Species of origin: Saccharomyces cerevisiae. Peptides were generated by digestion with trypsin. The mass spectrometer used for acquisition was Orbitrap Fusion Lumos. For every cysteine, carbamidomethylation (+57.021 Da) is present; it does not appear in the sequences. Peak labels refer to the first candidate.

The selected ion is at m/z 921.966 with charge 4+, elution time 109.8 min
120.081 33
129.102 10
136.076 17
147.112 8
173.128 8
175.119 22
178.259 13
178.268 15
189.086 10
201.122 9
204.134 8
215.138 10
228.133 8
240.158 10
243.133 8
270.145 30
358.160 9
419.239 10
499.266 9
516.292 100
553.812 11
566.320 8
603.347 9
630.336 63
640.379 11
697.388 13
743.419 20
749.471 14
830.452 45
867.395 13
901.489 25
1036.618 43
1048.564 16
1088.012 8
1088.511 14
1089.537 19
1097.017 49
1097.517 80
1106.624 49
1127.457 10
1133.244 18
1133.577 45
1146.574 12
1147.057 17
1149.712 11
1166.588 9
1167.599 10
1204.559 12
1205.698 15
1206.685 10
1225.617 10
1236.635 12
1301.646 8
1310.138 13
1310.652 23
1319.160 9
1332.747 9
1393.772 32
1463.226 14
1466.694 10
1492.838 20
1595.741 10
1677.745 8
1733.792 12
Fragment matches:
175.119: y1+ +R
419.239: y3+ +PF
516.292: y4+ +P
630.336: y5+ +N
743.419: y6+ +L
830.452: y7+ +S
901.489: y8+ +A
1048.564: y9+ +F
1236.635: y11+ +TS
1466.694: y13+ +DD
1595.741: y14+ +E
1097.017: y19++
1133.244: y30+++
189.086: b2+ +TS
640.379: b6+
1036.618: b10+
1149.712: b11+ +L
1393.772: b13+ +ED
697.388: b13++
1492.838: b14+ +V
1167.599: b21++
1319.160: b24++ +DTS
1089.537: b30+++
499.266: y4-NH3+
1088.012: y19-H2O++
1088.511: y19-NH3++
270.145: b3-H2O+
1310.138: b24-H2O++
1310.652: b24-NH3++
1463.226: b27-NH3++
173.128: SI-CO internal
201.122: SI internal
215.138: LE-CO internal
228.133: LN internal
243.133: LE internal
358.160: LED internal
120.081: immonium F
136.076: immonium Y
1097.517: y19++ 13C
1133.577: y30+++ 13C
Sequence: TSVPVRPSVLLEDVPSIYHEDDTSFASLNPPFR - 99%
Elemental formula: C166H254N42O53; Monoisotopic mass: 3683.8471 Da; Share of listed intensity explained: 75%; Backbone bonds with an ion: 19 of 32; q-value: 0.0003; Species: Saccharomyces cerevisiae; Observed mass: 3683.835 Da; Residues whose order the peaks leave open: T1-S2, P4-R6, P7-L10, E12-D13, P15-H19, T23-S24, P31-F32